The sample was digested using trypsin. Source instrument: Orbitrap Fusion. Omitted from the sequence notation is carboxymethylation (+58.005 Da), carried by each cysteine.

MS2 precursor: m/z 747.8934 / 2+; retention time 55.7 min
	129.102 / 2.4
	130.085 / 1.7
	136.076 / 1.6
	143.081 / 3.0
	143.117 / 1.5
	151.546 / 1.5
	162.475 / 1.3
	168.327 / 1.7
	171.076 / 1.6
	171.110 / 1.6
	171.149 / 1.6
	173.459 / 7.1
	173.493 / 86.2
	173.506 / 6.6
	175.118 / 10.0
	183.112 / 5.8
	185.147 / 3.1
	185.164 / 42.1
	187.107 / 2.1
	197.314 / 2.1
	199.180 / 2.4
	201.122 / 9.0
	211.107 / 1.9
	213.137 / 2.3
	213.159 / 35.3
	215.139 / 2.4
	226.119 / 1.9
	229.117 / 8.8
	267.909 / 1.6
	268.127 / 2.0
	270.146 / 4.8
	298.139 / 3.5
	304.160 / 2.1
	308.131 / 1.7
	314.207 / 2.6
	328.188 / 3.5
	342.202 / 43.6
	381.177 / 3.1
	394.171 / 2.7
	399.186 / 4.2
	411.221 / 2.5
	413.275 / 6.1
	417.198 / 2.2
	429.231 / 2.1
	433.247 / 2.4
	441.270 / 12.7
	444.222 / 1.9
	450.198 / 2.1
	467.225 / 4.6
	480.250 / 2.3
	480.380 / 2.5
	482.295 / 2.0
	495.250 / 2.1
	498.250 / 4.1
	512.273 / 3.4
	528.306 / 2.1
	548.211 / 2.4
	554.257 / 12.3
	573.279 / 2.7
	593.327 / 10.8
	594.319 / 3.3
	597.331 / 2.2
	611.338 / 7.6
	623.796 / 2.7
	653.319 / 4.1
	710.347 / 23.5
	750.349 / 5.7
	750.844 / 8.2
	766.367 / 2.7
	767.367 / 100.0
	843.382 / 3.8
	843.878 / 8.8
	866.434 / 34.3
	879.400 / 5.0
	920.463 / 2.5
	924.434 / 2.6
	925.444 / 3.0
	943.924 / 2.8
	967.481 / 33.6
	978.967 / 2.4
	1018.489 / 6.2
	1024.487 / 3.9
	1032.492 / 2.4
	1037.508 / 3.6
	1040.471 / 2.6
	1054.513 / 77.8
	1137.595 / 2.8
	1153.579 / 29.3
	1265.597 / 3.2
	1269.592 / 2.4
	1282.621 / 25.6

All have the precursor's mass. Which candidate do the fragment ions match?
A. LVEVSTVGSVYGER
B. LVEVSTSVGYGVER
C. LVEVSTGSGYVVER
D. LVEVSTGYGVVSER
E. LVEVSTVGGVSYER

E, which is LVEVSTVGGVSYER.

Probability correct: 0.99
Assignments:
m/z 175.118: y1
m/z 304.160: y2
m/z 467.225: y3
m/z 554.257: y4
m/z 653.319: y5
m/z 710.347: y6
m/z 767.367: y7
m/z 866.434: y8
m/z 967.481: y9
m/z 1054.513: y10
m/z 1153.579: y11
m/z 1282.621: y12
m/z 213.159: b2
m/z 342.202: b3
m/z 441.270: b4
m/z 528.306: b5
m/z 450.198: y3-17
m/z 750.349: y7-17
m/z 1265.597: y12-17
m/z 611.338: b6-18
m/z 185.164: a2
m/z 314.207: a3
m/z 413.275: a4
m/z 183.112: TV-18 internal
m/z 187.107: VS internal
m/z 201.122: TV internal
m/z 211.107: VE-18 internal
m/z 229.117: VE internal
m/z 328.188: VEV internal
m/z 417.198: EVST internal
m/z 136.076: imm(Y)